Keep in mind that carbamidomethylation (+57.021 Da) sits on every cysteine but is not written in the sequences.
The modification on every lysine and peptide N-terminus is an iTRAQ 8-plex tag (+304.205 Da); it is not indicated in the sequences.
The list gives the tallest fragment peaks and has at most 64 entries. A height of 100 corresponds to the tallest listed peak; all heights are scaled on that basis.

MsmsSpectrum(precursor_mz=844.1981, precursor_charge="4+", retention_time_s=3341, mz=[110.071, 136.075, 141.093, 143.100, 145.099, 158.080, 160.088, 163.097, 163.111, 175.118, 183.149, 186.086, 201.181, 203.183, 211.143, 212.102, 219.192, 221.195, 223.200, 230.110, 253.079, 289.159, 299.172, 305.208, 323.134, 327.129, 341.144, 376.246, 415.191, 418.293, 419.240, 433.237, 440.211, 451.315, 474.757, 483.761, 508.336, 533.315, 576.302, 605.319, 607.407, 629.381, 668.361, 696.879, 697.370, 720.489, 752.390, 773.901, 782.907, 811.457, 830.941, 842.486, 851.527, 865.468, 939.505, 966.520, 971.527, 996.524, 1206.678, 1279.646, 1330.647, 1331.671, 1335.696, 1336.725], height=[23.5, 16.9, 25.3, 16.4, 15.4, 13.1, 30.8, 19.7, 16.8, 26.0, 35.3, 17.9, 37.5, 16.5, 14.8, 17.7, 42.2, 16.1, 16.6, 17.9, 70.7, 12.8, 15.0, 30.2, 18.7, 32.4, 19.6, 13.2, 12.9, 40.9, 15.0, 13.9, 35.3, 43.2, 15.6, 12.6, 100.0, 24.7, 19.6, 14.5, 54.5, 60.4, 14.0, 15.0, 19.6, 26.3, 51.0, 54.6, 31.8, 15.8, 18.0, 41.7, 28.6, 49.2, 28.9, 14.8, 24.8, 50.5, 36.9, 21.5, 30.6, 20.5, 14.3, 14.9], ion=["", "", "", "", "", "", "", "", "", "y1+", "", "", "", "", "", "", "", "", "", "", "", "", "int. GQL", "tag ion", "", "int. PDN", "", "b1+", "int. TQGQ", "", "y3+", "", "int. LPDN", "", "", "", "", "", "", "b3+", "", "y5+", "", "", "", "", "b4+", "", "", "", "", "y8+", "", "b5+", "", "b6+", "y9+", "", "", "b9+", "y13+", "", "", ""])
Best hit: ADNFLTQGQLLPDNLVGACAEGGVPIIMR (fairly confident, 90%)
Modified residues: only the fixed ones | Molecular formula: C140[13C]7H241N40[15N]O45S2 | Error: +4.6 ppm | Intensity explained: 28% | Bond coverage: 12 of 28 | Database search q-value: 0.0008 | From protein: S-formylglutathione hydrolase (C7M84_002158, A0A3R7QHJ7) | Position in protein: 197-225 | Organism: Penaeus vannamei | Neutral mass: 3372.763 Da | Residues the ladder does not order: D2-N3, Q7-Q9, L10-V16, G17-A20, G22-V24, P25-I26, I27-M28

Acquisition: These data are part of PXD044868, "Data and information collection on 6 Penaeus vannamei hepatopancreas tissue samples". This sample is of Penaeus vannamei origin. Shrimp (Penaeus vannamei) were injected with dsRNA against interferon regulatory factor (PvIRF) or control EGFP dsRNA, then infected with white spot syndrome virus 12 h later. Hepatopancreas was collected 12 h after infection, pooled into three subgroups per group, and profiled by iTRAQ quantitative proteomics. Recorded for this sample: material: hepatopancreas; treatment: white spot syndrome virus infection; time: 12 h post infection. The digesting enzyme was trypsin. The peptides were measured on Q Exactive HF.